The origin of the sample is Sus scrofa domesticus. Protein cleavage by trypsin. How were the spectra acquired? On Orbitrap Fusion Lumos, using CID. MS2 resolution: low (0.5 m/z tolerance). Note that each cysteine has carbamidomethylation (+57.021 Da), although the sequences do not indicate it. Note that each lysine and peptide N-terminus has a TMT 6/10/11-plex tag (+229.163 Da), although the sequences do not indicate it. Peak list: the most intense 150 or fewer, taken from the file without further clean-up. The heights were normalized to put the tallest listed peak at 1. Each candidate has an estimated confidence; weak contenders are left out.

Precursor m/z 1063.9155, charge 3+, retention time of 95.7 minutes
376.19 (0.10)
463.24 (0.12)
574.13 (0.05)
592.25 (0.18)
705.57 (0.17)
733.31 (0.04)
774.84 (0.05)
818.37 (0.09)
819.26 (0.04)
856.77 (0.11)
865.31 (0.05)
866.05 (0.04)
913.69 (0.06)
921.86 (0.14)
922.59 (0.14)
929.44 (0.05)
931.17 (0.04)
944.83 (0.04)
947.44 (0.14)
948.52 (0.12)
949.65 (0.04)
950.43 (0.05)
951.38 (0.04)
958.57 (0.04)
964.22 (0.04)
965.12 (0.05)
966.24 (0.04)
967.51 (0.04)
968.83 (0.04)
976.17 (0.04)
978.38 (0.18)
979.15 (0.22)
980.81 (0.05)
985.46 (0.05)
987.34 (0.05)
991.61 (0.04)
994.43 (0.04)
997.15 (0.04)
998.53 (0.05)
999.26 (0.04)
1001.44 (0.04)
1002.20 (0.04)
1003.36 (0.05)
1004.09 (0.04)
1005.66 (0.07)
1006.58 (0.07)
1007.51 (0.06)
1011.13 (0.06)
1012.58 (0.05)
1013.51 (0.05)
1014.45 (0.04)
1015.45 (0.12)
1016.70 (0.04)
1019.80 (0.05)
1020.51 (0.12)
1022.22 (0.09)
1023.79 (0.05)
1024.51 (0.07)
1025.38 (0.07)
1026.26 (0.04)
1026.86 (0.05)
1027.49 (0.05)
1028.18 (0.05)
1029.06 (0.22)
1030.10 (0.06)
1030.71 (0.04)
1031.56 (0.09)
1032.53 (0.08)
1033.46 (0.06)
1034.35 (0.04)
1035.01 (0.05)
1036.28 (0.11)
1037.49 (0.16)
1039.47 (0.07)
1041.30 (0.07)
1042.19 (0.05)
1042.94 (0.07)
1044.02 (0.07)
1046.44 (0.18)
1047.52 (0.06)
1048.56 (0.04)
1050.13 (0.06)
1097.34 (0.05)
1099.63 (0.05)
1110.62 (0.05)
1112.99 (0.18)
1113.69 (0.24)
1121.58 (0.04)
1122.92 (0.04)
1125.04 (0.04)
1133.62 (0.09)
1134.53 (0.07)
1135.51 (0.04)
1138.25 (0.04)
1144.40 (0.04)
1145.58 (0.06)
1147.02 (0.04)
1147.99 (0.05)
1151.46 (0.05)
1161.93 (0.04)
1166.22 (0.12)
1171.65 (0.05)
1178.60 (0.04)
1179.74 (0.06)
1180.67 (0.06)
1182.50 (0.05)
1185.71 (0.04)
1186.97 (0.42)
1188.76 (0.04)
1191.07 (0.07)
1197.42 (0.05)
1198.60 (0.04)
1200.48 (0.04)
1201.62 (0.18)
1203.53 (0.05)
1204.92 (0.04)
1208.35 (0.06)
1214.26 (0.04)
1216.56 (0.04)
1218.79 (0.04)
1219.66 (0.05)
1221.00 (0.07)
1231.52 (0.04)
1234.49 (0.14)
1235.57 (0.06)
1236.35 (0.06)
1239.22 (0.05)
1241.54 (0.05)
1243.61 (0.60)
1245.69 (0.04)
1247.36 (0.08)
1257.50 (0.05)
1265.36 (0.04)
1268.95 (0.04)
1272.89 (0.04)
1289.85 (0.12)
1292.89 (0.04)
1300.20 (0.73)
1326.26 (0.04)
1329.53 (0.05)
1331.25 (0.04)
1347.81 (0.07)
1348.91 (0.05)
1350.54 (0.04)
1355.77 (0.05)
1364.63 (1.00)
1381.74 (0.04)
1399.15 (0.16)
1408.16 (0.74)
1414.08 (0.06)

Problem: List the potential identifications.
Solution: {"EAVVHGLNESEATYLITSVELLESK": 0.99}

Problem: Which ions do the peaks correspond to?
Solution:
m/z 1364.63: b23^2
m/z 1408.16: b24^2
m/z 1243.61: b21^2
m/z 1186.97: b20^2
m/z 1029.06: b17^2
m/z 1046.44: y7
m/z 1112.99: b19-H2O^2
m/z 592.25: y3
m/z 978.38: b16^2
m/z 705.57: y4
m/z 1399.15: b24-NH3^2 or b24-H2O^2
m/z 1234.49: y9
m/z 947.44: y6
m/z 921.86: b15^2
m/z 463.24: y2
m/z 1020.51: b17-NH3^2 or b17-H2O^2
m/z 376.19: y1
m/z 818.37: y5
m/z 1133.62: y8
m/z 1031.56: b8-H2O
m/z 1134.53: y8 iso1
m/z 1235.57: y9 iso1
m/z 1047.52: y7 iso1
m/z 819.26: y5 iso1
m/z 1178.60: b9

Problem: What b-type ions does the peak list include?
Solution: b9, b15, b16, b17, b20, b21, b23 and b24.